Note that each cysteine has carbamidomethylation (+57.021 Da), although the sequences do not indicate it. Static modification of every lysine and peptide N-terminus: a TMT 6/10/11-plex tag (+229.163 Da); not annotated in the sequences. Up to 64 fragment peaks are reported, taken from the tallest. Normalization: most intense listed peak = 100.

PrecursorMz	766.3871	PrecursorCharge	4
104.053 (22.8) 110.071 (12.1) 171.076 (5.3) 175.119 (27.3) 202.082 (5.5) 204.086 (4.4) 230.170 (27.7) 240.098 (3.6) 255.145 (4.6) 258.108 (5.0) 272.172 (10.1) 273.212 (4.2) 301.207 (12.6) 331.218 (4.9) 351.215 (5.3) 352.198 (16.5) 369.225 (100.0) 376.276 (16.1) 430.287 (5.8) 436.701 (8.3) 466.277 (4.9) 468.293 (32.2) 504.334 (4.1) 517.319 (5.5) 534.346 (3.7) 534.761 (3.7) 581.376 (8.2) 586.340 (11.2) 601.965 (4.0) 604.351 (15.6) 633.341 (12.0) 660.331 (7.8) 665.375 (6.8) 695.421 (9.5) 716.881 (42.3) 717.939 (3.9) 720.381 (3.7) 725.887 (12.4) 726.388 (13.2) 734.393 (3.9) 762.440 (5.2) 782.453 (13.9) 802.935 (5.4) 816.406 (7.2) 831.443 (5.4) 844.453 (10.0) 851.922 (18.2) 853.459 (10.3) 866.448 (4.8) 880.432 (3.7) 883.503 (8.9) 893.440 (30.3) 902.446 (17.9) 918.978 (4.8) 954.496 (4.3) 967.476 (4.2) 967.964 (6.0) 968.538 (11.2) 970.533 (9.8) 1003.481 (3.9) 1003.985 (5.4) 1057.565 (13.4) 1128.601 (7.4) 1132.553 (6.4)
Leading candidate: TVSSPPTS[+79.9663]PRPGSAATMASSTSNIVPPR (prob. 0.80) / TVSSPPT[+79.9663]SPRPGSAATMASSTSNIVPPR (prob. 0.10)
Localization is not certain.
Peak assignments, assuming the first:
mz,ion
104.053,immonium M
175.119,y1
202.082,internal SN
230.170,intact tag
255.145,y2-NH3
272.172,y2
331.218,b1
351.215,y3-H2O
352.198,y3-NH3
369.225,y3
430.287,b2
468.293,y4
517.319,b3
581.376,y5
586.340,b4-H2O
604.351,b4
660.331,b10 2+
695.421,y6
782.453,y7
802.935,b15-H3PO4 2+
816.406,b14 2+
851.922,b15 2+
853.459,b16-H3PO4 2+
883.503,y8
893.440,b16-H2O 2+
902.446,b16 2+
918.978,b17-H3PO4 2+
954.496,b18-H3PO4 2+
967.964,b17 2+
970.533,y9
1003.481,b18 2+
1003.985,b18 2+ iso1
1057.565,y10
1128.601,y11

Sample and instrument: Sample: Rattus norvegicus. The sample: strain: INS-1E; material: cell lysate; medium: Krebs-Ringer bicarbonate HEPES buffer; extract: TiO2 phosphopeptide-enriched; multiplexed conditions: high glucose 16.7 mM and low glucose 2.5 mM at 5, 30 and 60 min. The protein sample was treated with trypsin for digestion. Which instrument? LTQ Orbitrap Elite.